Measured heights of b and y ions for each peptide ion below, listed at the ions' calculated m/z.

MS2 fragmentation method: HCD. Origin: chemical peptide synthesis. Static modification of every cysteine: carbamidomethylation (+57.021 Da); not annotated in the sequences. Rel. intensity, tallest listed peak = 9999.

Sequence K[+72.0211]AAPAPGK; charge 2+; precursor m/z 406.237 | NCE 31
m/z 147.1128: 1719 [y1]; m/z 204.1343: 1571 [y2]; m/z 220.6288: 11 [b4(2+)]; m/z 235.1421: 176 [y5(2+)]
m/z 270.6606: 91 [y6(2+)]; m/z 272.1605: 3410 [b2]; m/z 301.1870: 9999 [y3]; m/z 333.1845: 254 [b7(2+)]
m/z 343.1976: 5190 [b3]; m/z 372.2242: 1169 [y4]; m/z 440.2504: 521 [b4]; m/z 469.2769: 4091 [y5]
m/z 511.2875: 1838 [b5]; m/z 540.3140: 5659 [y6]; m/z 608.3402: 79 [b6]; m/z 611.3511: 3034 [y7]
m/z 665.3617: 118 [b7]

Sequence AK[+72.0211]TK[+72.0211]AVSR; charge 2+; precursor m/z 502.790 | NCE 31
m/z 175.1190: 1063 [y1]; m/z 262.1510: 1367 [y2]; m/z 272.1605: 3432 [b2]; m/z 316.6899: 160 [y5(2+)]
m/z 361.2194: 1022 [y3]; m/z 367.2138: 497 [y6(2+)]; m/z 372.2185: 235 [b6(2+)]; m/z 373.2082: 1251 [b3]
m/z 432.2565: 2357 [y4]; m/z 467.2718: 1533 [y7(2+)]; m/z 573.3243: 150 [b4]; m/z 632.3726: 2372 [y5]
m/z 644.3614: 78 [b5]; m/z 733.4203: 9999 [y6]; m/z 830.4618: 24 [b7]; m/z 933.5364: 131 [y7]

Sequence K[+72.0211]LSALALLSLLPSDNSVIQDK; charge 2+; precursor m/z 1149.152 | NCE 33
m/z 147.1128: 339 [y1]; m/z 262.1397: 627 [y2]; m/z 314.2074: 1955 [b2]; m/z 390.1983: 864 [y3]
m/z 401.2395: 1076 [b3]; m/z 472.2766: 1346 [b4]; m/z 503.2824: 2328 [y4]; m/z 585.3607: 864 [b5]
m/z 602.3508: 629 [y5]; m/z 656.3978: 2510 [b6]; m/z 689.3828: 709 [y6]; m/z 769.4818: 1839 [b7]
m/z 803.4258: 1424 [y7]; m/z 882.5659: 671 [b8]; m/z 918.4527: 329 [y8]; m/z 969.5979: 371 [b9]
m/z 1102.5375: 9999 [y10]; m/z 1215.6216: 2964 [y11]; m/z 1328.7056: 729 [y12]; m/z 1415.7377: 1936 [y13]
m/z 1528.8217: 1459 [y14]

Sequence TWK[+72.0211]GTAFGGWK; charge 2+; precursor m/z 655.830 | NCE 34
m/z 147.1128: 2673 [y1]; m/z 288.1343: 3635 [b2]; m/z 333.1921: 1110 [y2]; m/z 390.2136: 1716 [y3]
m/z 447.2350: 3142 [y4]; m/z 488.2504: 1254 [b3]; m/z 512.2665: 406 [y9(2+)]; m/z 594.3035: 2846 [y5]
m/z 665.3406: 2384 [y6]; m/z 766.3882: 1771 [y7]; m/z 823.4097: 9896 [y8]; m/z 1023.5258: 9999 [y9]

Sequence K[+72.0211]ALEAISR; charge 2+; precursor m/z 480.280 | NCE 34
m/z 175.1190: 2330 [y1]; m/z 262.1510: 761 [y2]; m/z 272.1605: 2544 [b2]; m/z 375.2350: 740 [y3]
m/z 385.2445: 1647 [b3]; m/z 446.2722: 3398 [y4]; m/z 575.3148: 3913 [y5]; m/z 688.3988: 9999 [y6]
m/z 759.4359: 5390 [y7]

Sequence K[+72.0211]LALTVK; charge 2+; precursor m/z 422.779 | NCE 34
m/z 147.1128: 6230 [y1]; m/z 314.2074: 3879 [b2]; m/z 347.2289: 9999 [y3]; m/z 460.3130: 3591 [y4]

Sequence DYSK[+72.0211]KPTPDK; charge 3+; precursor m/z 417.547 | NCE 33
m/z 147.1128: 5493 [y1]; m/z 262.1397: 1586 [y2]; m/z 279.0975: 1374 [b2]; m/z 359.1925: 9999 [y3]
m/z 443.2556: 762 [y7(2+)]; m/z 460.2402: 2008 [y4]; m/z 486.7717: 3603 [y8(2+)]; m/z 557.2930: 5097 [y5]
m/z 685.3879: 4250 [y6]

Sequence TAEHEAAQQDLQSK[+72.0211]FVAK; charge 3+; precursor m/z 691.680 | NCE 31
m/z 147.1128: 9999 [y1]; m/z 173.0921: 1094 [b2]; m/z 218.1499: 4846 [y2]; m/z 284.6217: 100 [b5(2+)]
m/z 302.1347: 1455 [b3]; m/z 317.2183: 3669 [y3]; m/z 320.1403: 1271 [b6(2+)]; m/z 355.6588: 1621 [b7(2+)]
m/z 376.2211: 387 [y6(2+)]; m/z 419.6881: 2440 [b8(2+)]; m/z 439.1936: 1021 [b4]; m/z 440.2504: 286 [y7(2+)]
m/z 464.2867: 4030 [y4]; m/z 483.7174: 737 [b9(2+)]; m/z 541.2309: 5541 [b10(2+)]; m/z 554.3058: 1014 [y9(2+)]
m/z 568.2361: 3047 [b5]; m/z 597.7729: 338 [b11(2+)]; m/z 639.2733: 3481 [b6]; m/z 664.4028: 2727 [y5]
m/z 705.3182: 363 [b13(2+)]; m/z 710.3104: 7568 [b7]; m/z 751.4349: 8153 [y6]; m/z 838.3690: 5473 [b8]
m/z 879.4935: 8290 [y7]; m/z 928.4447: 52 [b16(2+)]; m/z 966.4276: 1803 [b9]; m/z 992.5775: 2095 [y8]
m/z 1081.4545: 6122 [b10]; m/z 1194.5386: 1606 [b11]; m/z 1235.6631: 391 [y10]; m/z 1322.5972: 641 [b12]
m/z 1363.7216: 463 [y11]; m/z 1434.7587: 57 [y12]